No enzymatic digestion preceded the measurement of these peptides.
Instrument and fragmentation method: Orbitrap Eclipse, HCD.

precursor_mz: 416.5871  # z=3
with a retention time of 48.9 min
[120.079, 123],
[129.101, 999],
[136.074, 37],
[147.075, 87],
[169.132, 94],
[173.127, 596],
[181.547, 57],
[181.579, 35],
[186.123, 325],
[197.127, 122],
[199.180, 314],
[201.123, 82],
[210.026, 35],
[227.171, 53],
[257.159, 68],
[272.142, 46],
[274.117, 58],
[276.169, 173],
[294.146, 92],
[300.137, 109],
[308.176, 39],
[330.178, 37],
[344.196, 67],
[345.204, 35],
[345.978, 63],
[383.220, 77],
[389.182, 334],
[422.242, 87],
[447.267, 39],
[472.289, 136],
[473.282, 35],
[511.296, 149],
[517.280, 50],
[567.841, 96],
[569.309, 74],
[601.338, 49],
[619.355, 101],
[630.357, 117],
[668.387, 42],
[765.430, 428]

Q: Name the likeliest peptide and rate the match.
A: LLAGKPVFKFQ
Est. probability: 99%

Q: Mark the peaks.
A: 147.075: y1 | 294.146: y2 | 422.242: y3 | 569.309: y4 | 668.387: y5 | 765.430: y6 | 383.220: y6^2 | 447.267: y7^2 | 511.296: y9^2 | 567.841: y10^2 | 199.180: a2 | 257.159: internal-AGK | 344.196: internal-PVF | 120.079: F immonium

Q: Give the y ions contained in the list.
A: y1, y2, y3, y4, y5, y6, y7, y9 and y10.